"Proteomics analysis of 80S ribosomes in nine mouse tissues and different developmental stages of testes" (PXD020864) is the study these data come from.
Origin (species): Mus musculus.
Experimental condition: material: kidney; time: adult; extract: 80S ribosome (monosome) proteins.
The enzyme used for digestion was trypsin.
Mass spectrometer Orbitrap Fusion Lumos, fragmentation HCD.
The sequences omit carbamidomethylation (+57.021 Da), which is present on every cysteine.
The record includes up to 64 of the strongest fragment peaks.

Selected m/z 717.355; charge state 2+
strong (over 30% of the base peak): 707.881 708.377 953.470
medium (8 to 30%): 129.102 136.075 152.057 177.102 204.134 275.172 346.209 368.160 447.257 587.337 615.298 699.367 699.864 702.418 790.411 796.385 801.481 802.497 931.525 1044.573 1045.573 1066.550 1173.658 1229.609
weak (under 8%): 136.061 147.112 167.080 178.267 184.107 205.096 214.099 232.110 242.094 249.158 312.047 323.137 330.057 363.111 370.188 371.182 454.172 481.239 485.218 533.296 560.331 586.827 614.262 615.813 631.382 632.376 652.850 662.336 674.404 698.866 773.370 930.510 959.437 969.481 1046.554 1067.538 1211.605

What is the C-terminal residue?
Lysine (K).

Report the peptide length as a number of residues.
The peptide is 12 residues long.

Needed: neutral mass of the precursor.
1432.695 Da, from (m/z − 1.00728) × 2.

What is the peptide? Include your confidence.
GFYIYQEGSKNK
Probability: 0.99

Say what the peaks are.
147.112 is y1 | 533.296 is y5 | 662.336 is y6 | 790.411 is y7 | 953.470 is y8 | 1066.550 is y9 | 1229.609 is y10 | 615.298 is y10^2 | 205.096 is b2 | 368.160 is b3 | 481.239 is b4 | 129.102 is y1-H2O | 773.370 is y7-NH3 | 1211.605 is y10-H2O | 177.102 is a2 | 136.075 is immonium Y
Probably co-isolated: QMKNEVAALTAAGK/2 at m/z 716.38, with 204.134 is y2 | 275.172 is y3 | 346.209 is y4 | 447.257 is y5 | 801.481 is y9